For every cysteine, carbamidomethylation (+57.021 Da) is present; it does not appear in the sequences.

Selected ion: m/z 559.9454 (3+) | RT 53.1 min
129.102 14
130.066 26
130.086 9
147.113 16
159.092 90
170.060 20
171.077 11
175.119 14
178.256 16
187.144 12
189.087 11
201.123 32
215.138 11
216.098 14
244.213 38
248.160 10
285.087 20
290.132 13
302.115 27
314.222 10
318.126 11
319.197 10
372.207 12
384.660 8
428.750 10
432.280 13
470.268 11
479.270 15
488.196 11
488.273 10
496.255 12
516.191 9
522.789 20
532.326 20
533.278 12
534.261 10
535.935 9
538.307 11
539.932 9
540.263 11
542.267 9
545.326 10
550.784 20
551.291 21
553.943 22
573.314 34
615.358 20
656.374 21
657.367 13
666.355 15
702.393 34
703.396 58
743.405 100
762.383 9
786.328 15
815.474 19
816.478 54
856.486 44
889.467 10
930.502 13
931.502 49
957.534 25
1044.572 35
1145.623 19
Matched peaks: y1 +K at 147.113, y2 +T at 248.160, y3 +A at 319.197, y4 +L at 432.280, y6 +SH at 656.374, y7 +S at 743.405, y7²⁺ at 372.207, y8 +I at 856.486, y8²⁺ at 428.750, y9 +T at 957.534, y9²⁺ at 479.270, y10 +S at 1044.572, y10²⁺ at 522.789, y11 +T at 1145.623, y11²⁺ at 573.314, y12²⁺ +W at 666.355, b2 +QS at 216.098, y1-H2O at 129.102, y1-NH3 at 130.086, y9-H2O²⁺ at 470.268, b4-NH3 at 516.191, parent-H2O³⁺ at 553.943, internal TS-H2O at 171.077, internal TI-CO at 187.144, internal TS at 189.087, internal IS at 201.123, internal TI at 215.138, internal TST at 290.132, internal MW at 318.126, Imm-W at 159.092
Interpretation: QSMWTSTISSHLATK
Est. probability: 99%
Formula: C72H116N20O24S | Calculated mass: 1676.8192 Da | Explained intensity: 51% | Backbone bonds with an ion: 12 of 14 | Observed mass: 1676.814 Da | Order not fixed by the main ion series: Q1-S2, S10-H11
Another precursor seems to contribute: WDLSAQQIR (2+), giving y1 at 175.119, b2 at 302.115, y5 at 615.358, y6 at 702.393, y7 at 815.474, y8 at 930.502

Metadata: Sample origin: Mus musculus. Recorded for this sample: material: testis; time: adult; extract: 80S ribosome (monosome) proteins. Digestion: trypsin. Acquired on Orbitrap Fusion Lumos with HCD.